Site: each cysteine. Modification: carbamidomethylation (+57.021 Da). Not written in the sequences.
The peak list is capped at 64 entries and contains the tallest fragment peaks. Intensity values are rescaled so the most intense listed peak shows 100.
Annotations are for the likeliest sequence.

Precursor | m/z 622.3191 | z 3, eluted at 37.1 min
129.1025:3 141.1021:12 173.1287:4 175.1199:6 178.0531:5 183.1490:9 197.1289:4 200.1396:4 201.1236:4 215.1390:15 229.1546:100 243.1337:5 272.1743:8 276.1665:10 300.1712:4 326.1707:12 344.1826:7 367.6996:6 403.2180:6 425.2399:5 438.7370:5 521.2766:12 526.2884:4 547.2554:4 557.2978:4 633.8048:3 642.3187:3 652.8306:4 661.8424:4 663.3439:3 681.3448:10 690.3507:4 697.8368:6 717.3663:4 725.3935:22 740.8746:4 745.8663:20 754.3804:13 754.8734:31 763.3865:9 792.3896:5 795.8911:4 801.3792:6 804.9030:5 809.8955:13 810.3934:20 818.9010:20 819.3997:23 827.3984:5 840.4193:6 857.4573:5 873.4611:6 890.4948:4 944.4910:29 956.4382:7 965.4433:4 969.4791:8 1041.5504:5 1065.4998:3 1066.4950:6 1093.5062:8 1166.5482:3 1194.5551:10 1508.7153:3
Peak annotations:
229.1546,y(2)
243.1337,b(2)
344.1826,b(3)
681.3448,b(6)
810.3934,b(7)
661.8424,b(11) 2+
690.3507,b(12) 2+
1508.7153,b(13)
754.8734,b(13) 2+
818.9010,b(14) 2+
326.1707,b(3)-H2O
425.2399,b(4)-H2O
526.2884,b(5)-H2O
663.3439,b(6)-H2O
792.3896,b(7)-H2O
652.8306,b(11)-H2O 2+
745.8663,b(13)-H2O 2+
809.8955,b(14)-H2O 2+
215.1390,a(2)
173.1287,internal TV-CO
201.1236,internal TV
819.3997,b(14) 2+ iso1
Hits:
  ELTVTHEIRNEGEQPI, 99%
Modified residues: none
Chemical formula: C79H129N23O29
Precursor error: +1.5 ppm
Share of listed intensity explained: 52%
Species: Amycolatopsis mediterranei
Precursor neutral mass: 1863.935 Da
Specificity: one end was not made by the enzyme
Order not fixed by the main ion series: E1-L2, V4-H6, I8-E11, P15-I16

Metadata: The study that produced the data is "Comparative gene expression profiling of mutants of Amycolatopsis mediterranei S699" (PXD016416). The sample material stems from Amycolatopsis mediterranei S699. Experimental condition: material: cells. Enzyme: trypsin. Note that the instrument was Q Exactive.